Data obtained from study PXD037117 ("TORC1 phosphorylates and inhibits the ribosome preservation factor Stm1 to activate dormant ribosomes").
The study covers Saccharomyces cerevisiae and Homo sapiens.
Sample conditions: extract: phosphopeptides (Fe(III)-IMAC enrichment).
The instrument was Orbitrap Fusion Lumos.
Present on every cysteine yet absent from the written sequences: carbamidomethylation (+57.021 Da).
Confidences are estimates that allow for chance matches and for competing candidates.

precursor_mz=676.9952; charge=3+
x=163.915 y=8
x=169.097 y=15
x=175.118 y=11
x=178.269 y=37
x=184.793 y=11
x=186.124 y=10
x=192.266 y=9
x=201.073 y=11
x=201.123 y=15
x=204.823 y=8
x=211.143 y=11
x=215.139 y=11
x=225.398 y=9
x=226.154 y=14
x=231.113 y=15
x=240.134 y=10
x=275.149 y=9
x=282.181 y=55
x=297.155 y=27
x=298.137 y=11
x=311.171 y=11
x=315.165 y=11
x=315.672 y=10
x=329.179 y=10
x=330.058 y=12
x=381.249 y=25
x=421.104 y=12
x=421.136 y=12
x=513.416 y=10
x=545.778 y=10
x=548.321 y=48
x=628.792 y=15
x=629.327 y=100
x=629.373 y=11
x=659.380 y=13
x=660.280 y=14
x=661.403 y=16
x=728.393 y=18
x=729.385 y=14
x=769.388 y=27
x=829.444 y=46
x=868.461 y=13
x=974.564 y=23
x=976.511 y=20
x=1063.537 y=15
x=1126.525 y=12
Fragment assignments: -
Matches: unknown
Neutral mass: 2027.964 Da